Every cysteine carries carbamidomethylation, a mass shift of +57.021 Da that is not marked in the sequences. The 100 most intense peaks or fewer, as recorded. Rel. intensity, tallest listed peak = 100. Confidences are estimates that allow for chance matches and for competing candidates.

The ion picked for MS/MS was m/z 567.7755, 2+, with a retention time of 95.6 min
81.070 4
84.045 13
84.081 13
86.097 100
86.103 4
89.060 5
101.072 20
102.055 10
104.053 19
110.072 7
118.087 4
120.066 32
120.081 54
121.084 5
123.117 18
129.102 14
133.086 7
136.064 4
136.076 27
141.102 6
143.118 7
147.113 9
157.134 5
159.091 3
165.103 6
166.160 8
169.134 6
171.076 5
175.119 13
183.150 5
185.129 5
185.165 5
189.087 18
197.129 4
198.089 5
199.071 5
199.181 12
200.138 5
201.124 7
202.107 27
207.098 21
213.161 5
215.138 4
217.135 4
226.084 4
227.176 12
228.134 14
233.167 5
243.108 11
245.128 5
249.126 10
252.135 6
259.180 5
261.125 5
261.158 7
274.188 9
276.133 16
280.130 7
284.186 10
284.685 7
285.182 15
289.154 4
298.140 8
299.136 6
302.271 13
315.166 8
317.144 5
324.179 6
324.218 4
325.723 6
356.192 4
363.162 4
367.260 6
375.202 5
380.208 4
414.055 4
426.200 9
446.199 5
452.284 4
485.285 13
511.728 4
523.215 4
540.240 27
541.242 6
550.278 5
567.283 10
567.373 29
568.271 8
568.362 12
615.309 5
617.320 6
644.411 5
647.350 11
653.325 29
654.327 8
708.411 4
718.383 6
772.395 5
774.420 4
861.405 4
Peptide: [Gln->pyro-Glu]-QSVQNIFQST
Estimated confidence: confident
Molecular formula: C49H75N13O18; Intensity explained: 40%; Cleavages seen: 7 of 9; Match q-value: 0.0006; Precursor neutral mass: 1133.536 Da
Ions assigned:
mz,ion
86.10,immonium L/I
120.08,immonium F
120.07,y1
653.33,b6
540.24,b5
207.10,y2
101.07,immonium Q
189.09,y2-H2O
84.05,a1
102.06,y1-H2O
426.20,b4
315.17,internal SVQ
654.33,b6 isotope
298.14,b3
280.13,b3-H2O
541.24,b5 isotope
121.08,immonium F isotope
317.14,y3-H2O
199.07,b2
171.08,a2
375.20,internal NIF
523.22,b5-NH3
356.19,internal QNI

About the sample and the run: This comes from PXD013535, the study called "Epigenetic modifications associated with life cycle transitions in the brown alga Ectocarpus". Organism(s): Ectocarpus siliculosus. The sample: strain: Ec32; material: histones from isolated nuclei; extract: acid-extracted histones, SDS-PAGE gel band, protease digest. Digestion protease: trypsin. Peptides were fragmented with HCD and the spectra were recorded on Q Exactive HF-X.